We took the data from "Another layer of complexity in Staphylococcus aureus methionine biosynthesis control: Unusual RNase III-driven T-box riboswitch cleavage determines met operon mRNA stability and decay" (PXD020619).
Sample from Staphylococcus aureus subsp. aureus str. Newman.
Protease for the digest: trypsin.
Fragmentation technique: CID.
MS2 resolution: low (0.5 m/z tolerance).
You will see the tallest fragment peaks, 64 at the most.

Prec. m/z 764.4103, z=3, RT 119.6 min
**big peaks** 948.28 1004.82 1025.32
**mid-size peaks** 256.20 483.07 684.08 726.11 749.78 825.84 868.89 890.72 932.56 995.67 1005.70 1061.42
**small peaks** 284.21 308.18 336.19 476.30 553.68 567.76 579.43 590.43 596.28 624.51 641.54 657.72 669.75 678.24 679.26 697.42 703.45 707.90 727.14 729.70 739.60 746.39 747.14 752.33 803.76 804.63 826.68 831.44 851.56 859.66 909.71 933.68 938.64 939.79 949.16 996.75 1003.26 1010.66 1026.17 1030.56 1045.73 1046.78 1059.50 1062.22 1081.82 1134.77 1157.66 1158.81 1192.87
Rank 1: [Carbamidomethyl]-ILLDESIHGVFTGLDAQHLR
Confidence: 0.80
Alternatives: something unlisted 0.20
Observed mass: 2290.209 Da
Assigned peaks: [(256.20, "a2"), (284.21, "b2"), (579.43, "y10^2"), (624.51, "y5"), (726.11, "y13^2"), (890.72, "y16^2"), (948.28, "y17^2"), (1004.82, "y18^2"), (1010.66, "y9"), (1061.42, "y19^2"), (1134.77, "b10"), (1157.66, "y10"), (1158.81, "y10 13C")]